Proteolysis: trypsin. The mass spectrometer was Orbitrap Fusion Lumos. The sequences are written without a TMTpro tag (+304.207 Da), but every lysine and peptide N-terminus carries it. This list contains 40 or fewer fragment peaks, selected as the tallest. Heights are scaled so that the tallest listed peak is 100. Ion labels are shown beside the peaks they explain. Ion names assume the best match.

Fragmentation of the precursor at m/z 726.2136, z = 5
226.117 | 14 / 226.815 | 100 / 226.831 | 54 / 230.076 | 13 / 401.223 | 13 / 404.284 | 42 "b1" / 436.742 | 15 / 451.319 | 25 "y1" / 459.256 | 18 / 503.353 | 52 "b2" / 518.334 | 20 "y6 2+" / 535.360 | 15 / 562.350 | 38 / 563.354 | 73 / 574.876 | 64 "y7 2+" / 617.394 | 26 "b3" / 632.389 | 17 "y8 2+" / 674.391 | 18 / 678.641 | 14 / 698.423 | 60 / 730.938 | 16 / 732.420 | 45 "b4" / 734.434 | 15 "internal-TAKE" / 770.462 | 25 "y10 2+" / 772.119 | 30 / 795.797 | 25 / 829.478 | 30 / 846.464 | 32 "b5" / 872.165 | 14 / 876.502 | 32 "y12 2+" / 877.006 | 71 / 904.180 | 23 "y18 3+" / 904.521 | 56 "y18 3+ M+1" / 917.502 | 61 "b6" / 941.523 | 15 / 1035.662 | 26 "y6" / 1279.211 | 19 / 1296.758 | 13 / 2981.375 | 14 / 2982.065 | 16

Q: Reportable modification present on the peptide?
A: None.

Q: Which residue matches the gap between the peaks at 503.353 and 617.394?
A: Peak-to-peak difference 114.041; matches asparagine (N), residue mass 114.043.

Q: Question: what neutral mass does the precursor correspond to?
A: 3626.032 Da; that is (m/z − 1.00728) times 5.

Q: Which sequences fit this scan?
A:
1. VVNDNAPQTAKEPDYLDIPAFLRK (secure)

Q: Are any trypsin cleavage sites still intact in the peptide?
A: Yes, 2; the enzyme did not cut after K11 and R23.